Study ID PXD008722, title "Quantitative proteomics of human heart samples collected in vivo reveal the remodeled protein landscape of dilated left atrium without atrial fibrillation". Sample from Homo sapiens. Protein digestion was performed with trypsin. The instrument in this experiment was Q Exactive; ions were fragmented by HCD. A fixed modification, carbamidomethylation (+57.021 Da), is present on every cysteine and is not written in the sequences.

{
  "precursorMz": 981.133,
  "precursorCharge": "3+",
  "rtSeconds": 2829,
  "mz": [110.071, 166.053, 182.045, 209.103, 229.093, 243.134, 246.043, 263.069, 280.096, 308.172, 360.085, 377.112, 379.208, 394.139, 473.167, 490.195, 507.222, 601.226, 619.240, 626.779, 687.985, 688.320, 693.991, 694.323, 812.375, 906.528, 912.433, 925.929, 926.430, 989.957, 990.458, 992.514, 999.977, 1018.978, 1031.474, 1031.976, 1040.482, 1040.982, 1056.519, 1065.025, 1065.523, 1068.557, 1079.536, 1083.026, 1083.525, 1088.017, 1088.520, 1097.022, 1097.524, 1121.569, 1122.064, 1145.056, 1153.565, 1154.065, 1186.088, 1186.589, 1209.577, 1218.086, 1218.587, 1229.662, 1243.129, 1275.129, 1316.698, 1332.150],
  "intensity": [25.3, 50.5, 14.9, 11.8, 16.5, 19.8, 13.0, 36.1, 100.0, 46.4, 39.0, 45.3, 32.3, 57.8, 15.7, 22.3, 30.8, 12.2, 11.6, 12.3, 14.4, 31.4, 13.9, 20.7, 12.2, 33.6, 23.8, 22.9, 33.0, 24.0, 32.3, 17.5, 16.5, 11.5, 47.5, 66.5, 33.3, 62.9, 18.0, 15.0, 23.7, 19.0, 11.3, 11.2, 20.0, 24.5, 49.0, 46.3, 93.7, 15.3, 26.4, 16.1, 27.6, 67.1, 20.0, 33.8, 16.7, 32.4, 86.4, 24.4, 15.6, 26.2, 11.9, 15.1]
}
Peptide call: VAHAKEENLSMHQM[+15.9949]LDQTLLELNNM[+15.9949]
Confidence: tentative, 60%
Alternatives: VAHAKEENLSM[+15.9949]HQMLDQTLLELNNM[+15.9949] - tentative, 40%
Same sequence; the site is what is uncertain.
Peaks accounted for (best match): y2 (280.096), b19++ isotope (1097.524), b21++ isotope (1218.587), b20++ isotope (1154.065), y17++ (1031.976), b18++ isotope (1040.982), y3 (394.139), y1 (166.053), b19-H2O++ isotope (1088.520), b18-H2O++ (1031.474), b3 (308.172), b19++ (1097.022), y3-NH3 (377.112), y2-NH3 (263.069), b18++ (1040.482), b16++ isotope (926.430), b21++ (1218.086), b4 (379.208), b17++ isotope (990.458), y4 (507.222), b20++ (1153.565), imm(H) (110.071), b19-H2O++ (1088.017), b17++ (989.957), b16++ (925.929), y4-NH3 (490.195), int(LE) (243.134), b9 (992.514), b21-NH3++ (1209.577), int(NN) (229.093), y17-CH4SO++ (999.977), b20-NH3++ (1145.056), int(AH) (209.103), y5-NH3 (619.240), b10 (1079.536)